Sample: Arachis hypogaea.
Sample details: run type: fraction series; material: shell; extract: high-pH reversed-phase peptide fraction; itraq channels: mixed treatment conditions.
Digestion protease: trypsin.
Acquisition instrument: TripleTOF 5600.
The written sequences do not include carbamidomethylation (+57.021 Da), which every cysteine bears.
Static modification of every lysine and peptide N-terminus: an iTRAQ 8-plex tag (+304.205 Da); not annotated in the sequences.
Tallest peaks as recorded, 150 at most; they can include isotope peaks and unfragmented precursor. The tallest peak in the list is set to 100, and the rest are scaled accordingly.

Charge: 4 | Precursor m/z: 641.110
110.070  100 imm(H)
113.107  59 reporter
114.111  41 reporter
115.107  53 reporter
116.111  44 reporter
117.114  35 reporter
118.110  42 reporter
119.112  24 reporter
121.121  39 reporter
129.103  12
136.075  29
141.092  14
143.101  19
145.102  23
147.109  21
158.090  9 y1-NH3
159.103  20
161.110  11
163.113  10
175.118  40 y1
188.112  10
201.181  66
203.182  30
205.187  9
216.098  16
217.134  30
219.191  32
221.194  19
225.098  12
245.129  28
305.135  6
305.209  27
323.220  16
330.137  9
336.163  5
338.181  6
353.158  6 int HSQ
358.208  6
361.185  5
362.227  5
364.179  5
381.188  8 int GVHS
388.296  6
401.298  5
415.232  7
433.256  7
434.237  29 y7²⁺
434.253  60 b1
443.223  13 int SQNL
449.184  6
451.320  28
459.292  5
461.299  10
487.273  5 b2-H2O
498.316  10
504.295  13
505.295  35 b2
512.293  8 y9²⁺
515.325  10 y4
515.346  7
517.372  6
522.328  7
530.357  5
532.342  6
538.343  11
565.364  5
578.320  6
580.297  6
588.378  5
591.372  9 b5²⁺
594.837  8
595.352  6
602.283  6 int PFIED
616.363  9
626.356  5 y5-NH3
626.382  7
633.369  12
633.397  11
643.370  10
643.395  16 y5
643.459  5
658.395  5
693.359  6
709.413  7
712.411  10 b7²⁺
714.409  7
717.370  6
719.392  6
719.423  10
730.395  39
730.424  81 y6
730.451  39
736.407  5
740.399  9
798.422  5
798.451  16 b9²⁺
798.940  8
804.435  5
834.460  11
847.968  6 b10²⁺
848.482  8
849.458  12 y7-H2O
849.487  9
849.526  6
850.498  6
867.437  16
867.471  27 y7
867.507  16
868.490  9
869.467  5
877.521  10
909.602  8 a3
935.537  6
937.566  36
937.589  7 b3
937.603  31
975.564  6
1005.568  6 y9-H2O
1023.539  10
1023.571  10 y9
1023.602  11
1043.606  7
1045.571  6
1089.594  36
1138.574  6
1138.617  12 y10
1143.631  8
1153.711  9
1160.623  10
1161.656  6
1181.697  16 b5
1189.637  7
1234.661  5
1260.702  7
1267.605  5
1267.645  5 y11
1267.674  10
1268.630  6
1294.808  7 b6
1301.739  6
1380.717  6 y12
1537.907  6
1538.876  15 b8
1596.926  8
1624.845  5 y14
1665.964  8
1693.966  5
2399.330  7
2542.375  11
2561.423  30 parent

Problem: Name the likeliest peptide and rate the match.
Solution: EAKPFIEDGVHSQNLIR (0.99)